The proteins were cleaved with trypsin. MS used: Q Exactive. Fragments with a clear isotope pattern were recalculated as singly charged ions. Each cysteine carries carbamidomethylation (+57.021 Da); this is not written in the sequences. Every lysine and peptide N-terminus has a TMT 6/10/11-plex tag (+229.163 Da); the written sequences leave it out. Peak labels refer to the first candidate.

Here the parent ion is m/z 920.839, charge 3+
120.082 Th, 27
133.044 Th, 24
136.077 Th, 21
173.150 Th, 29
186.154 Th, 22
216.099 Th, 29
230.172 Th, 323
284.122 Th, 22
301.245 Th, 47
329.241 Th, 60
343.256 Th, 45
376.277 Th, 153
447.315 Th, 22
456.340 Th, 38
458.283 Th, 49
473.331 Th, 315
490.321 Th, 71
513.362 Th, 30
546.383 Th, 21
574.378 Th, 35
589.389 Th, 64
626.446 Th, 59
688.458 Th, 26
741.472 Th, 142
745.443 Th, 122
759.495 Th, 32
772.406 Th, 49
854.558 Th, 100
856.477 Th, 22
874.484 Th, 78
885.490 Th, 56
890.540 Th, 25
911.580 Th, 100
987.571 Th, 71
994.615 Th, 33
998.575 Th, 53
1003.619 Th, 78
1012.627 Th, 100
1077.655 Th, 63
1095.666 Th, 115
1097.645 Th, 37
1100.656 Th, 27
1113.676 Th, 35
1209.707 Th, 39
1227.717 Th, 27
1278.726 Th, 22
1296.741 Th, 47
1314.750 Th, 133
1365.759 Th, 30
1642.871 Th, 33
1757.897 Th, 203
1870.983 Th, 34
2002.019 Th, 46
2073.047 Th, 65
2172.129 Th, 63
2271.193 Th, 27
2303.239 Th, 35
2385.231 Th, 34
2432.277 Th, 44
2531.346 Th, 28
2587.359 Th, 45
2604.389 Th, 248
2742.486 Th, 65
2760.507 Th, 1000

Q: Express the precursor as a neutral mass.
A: Neutral mass: 2759.495 Da; formula: (m/z − 1.00728) × 3.

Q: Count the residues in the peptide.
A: The peptide is 20 residues long.

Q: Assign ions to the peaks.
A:
- y1 +K, 376.277
- y2 +N, 490.321
- y3 +V, 589.389
- y4 +V, 688.458
- y5 +A, 759.495
- y6 +M, 890.540
- y7 +I, 1003.619
- y18, 2303.239
- y19 +E, 2432.277
- b1 +V, 329.241
- b2 +E, 458.283
- b5 +GQE, 772.406
- b6 +L, 885.490
- b7 +L, 998.575
- b8 +V, 1097.645
- b12, 1642.871
- b13 +D, 1757.897
- b14 +I, 1870.983
- b15 +M, 2002.019
- b16 +A, 2073.047
- b17 +V, 2172.129
- b18 +V, 2271.193
- b19 +N, 2385.231
- a1, 301.245
- parent, 2760.507
- intact tag, 230.172

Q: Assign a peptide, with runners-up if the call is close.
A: VEGQELLVMREEDIMAVVNK
Confidence in the match: 99%